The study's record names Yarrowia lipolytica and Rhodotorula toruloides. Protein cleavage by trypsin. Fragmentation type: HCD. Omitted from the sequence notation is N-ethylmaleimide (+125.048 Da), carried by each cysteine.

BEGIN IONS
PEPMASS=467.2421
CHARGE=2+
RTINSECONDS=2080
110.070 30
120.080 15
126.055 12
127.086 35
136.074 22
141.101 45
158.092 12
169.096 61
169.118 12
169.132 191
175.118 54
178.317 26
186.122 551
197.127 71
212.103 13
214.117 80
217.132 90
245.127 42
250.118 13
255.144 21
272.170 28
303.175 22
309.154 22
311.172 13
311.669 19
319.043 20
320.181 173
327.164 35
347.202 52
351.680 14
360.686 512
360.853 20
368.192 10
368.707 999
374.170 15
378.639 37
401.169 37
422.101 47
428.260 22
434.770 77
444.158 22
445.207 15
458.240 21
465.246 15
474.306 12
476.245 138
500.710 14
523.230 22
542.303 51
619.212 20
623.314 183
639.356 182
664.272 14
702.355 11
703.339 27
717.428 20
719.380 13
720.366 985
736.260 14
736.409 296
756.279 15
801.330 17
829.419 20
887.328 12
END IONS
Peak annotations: 175.118 -> y1, 347.202 -> y3, 476.245 -> y4, 623.314 -> y5, 720.366 -> y6, 360.686 -> y6²⁺, 214.117 -> b2, 311.172 -> b3, 458.240 -> b4, 158.092 -> y1-NH3, 702.355 -> y6-H2O, 703.339 -> y6-NH3, 351.680 -> y6-H2O²⁺, 186.122 -> a2, 169.132 -> VP-CO internal, 197.127 -> VP internal, 217.132 -> PF-CO internal, 245.127 -> PF internal, 374.170 -> PFE internal, 445.207 -> PFEA internal, 120.080 -> F immonium
Top hit: NVPFEATR
Assignment confidence: confident, 99%
Precursor error: -2.1 ppm
Intensity explained: 54%
Measured neutral mass: 932.470 Da
Residues the ladder does not order: N1-V2, A6-T7